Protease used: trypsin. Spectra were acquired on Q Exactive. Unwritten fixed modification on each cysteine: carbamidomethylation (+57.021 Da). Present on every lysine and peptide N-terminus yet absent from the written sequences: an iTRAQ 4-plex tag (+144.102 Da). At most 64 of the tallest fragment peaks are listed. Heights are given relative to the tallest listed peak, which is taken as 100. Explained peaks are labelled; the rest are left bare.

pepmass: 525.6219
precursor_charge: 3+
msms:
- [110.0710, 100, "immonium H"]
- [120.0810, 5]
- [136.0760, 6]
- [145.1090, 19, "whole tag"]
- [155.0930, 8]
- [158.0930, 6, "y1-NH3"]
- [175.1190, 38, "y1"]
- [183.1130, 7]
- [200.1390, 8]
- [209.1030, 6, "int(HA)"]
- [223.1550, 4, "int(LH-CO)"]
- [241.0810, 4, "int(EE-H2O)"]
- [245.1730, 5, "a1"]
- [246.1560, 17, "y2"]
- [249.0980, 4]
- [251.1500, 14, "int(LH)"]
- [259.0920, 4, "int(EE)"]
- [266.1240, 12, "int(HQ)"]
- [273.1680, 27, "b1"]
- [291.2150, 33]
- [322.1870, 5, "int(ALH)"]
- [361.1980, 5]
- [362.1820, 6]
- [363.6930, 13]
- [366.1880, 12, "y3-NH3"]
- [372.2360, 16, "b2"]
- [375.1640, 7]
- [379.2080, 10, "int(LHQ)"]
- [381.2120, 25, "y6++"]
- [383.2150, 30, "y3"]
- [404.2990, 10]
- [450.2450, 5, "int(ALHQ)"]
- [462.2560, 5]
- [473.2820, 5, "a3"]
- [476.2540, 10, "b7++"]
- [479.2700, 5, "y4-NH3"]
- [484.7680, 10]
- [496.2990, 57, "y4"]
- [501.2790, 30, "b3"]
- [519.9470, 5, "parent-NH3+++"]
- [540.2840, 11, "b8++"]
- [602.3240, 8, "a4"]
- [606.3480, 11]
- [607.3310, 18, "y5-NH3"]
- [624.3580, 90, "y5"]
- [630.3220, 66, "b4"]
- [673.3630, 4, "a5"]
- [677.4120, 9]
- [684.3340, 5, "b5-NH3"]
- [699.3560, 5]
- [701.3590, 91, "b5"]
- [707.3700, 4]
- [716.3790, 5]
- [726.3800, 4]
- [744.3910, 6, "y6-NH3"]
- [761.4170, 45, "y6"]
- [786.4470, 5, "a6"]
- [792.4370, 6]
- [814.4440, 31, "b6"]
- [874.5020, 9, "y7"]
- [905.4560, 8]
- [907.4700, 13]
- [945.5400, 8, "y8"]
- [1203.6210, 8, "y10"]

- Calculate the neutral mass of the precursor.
  1573.844 Da, the result of (m/z minus 1.00728) times 3.

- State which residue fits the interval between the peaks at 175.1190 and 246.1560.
  Delta = 71.0370; match: alanine (A) (residue mass 71.0371).

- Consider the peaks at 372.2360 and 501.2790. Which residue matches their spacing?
  The step is 129.0430; glutamate (E) has residue mass 129.0426 and matches it.

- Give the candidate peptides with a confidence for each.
  QVEEALHQLHAR
Confidence in the match: 0.99

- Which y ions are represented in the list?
  y1, y2, y3, y4, y5, y6, y7, y8 and y10.